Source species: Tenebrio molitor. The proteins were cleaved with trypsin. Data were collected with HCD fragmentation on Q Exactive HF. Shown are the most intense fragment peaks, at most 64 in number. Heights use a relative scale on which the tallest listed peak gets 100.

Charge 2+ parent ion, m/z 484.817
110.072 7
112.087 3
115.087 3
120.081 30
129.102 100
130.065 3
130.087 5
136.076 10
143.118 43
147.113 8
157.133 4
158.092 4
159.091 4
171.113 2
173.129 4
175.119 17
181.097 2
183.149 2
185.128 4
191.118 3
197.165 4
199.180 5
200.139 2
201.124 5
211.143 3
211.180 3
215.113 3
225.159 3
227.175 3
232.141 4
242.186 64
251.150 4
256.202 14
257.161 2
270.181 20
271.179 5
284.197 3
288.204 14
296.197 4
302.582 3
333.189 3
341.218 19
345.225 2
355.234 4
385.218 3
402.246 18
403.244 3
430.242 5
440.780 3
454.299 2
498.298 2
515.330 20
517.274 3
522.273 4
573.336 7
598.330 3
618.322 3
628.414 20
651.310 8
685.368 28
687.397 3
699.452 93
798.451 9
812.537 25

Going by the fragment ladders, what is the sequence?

The precursor ion at m/z 484.817 carries charge 2+, so its neutral mass is 967.619 Da.

y ions in order from the C-terminus, measured from water plus a proton (19.018):
y1 175.119: +156.101 = R
y2 232.141: +57.022 = G
y3 345.225: +113.084 = L/I
y4 402.246: +57.021 = G
y5 515.330: +113.084 = L/I
y6 628.414: +113.084 = L/I
y7 699.452: +71.038 = A
y8 812.537: +113.085 = L/I
Whole peptide (MH+) minus the last y ion: 156.09 = V with the terminal +57.02

b-ion ladder, read starting at the N-terminus, from a single proton (1.007):
b2 270.181: +269.174 = maybe L/I + R; order not shown
b3 341.218: +71.037 = A
b4 454.299: +113.081 = L/I

The sequence assigned to this spectrum is [+57.0215]-VLAILGLGR, and its computed mass is 967.618 Da. Caveat: nothing in these steps tells L from I.

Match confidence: strong, 85%
Matched peaks:
y1 175.119
y2 232.141
y3 345.225
y4 402.246
y5 515.330
y6 628.414
y7 699.452
y8 812.537
b2 270.181
b3 341.218
b4 454.299
y1-NH3 158.092
y2-NH3 215.113
y4-NH3 385.218
a1 129.102
a2 242.186
int(LG-CO) 143.118
int(LA-CO) 157.133
int(LG) 171.113
int(LA) 185.128
int(IL-CO) 199.180
int(IL) 227.175
int(ILG) 284.197
int(AILG) 355.234
R-NH3 immonium 112.087